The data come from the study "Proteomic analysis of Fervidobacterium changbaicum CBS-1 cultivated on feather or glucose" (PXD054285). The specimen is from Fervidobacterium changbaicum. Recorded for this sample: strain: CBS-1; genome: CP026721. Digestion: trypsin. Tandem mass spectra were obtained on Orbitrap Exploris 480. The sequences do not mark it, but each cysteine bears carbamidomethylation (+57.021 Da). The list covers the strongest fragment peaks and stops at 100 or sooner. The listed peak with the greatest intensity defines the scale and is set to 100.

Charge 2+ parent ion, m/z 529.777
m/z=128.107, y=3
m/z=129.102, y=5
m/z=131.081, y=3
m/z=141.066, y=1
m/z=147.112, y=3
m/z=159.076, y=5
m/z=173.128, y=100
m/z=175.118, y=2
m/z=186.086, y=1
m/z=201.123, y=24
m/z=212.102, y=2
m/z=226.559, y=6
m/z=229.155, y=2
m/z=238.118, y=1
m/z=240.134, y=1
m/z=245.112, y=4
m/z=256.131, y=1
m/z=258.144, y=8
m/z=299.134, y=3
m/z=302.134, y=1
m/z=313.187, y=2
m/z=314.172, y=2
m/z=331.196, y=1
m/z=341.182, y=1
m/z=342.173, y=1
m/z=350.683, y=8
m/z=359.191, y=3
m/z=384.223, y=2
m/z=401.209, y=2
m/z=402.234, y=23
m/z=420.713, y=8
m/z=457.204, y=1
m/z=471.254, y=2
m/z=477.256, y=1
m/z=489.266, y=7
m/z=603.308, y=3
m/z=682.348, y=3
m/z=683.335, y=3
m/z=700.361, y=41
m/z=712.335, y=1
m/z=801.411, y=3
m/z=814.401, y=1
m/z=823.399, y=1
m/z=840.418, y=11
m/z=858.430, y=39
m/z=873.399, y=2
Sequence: SIGTPNSPGTK
Estimated probability: 0.99
Molecular formula: C44H75N13O17
Monoisotopic mass: 1057.5404 Da
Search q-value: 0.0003
Source protein: NADH-quinone oxidoreductase subunit NuoF (CBS1_03025, A0ABX5QR58)
Taxon: Fervidobacterium changbaicum
Order not shown by the fragments: S1-I2, P8-T10
What each peak is:
- 129.102: y1-H2O
- 131.081: GT-CO internal
- 141.066: GT-H2O internal
- 147.112: y1
- 159.076: GT internal
- 173.128: a2
- 201.123: b2
- 212.102: PN internal
- 238.118: GTP-H2O internal
- 240.134: b3-H2O
- 256.131: GTP internal
- 258.144: b3
- 299.134: PNS internal
- 331.196: a4
- 341.182: b4-H2O
- 342.173: y7-NH3++
- 350.683: y7++
- 359.191: b4
- 384.223: y4-H2O
- 401.209: y8++
- 402.234: y4
- 420.713: y9-H2O++
- 471.254: y5-H2O
- 477.256: y10-H2O++
- 489.266: y5
- 603.308: y6
- 682.348: y7-H2O
- 683.335: y7-NH3
- 700.361: y7
- 801.411: y8
- 840.418: y9-H2O
- 858.430: y9